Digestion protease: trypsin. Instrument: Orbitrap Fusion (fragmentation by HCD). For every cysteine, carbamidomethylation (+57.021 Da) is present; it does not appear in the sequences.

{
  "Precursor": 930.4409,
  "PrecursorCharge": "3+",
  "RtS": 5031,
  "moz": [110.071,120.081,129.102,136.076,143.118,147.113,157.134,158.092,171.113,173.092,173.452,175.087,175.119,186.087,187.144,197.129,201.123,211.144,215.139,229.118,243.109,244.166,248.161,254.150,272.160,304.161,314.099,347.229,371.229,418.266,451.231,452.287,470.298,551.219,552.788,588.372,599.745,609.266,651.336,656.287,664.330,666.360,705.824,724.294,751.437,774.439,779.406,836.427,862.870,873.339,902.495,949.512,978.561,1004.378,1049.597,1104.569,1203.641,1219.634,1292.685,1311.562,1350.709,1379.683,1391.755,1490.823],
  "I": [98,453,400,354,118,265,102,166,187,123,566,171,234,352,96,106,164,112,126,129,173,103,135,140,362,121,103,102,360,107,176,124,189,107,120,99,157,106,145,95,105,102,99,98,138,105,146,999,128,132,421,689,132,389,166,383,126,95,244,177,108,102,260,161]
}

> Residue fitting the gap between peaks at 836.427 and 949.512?
The peaks are 113.085 apart, matching leucine or isoleucine (L/I) with residue mass 113.084.

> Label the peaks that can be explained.
y1 +R = 175.12 | y2 +E = 304.16 | y3 +F = 451.23 | y6 +NTL = 779.41 | y7 +G = 836.43 | y8 +L = 949.51 | y12 = 1379.68 | b8 = 873.34 | b9 +M = 1004.38 | b10++ +P = 551.22 | b11++ +P = 599.75 | b12 +L = 1311.56 | b12++ = 656.29 | b13++ +V = 705.82 | y1-NH3 = 158.09 | int. PPLVED = 651.34 | imm H = 110.07 | imm F = 120.08

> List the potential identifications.
VSFDHDGDMPPLVEDSVLGNTLFER (confidence 99%)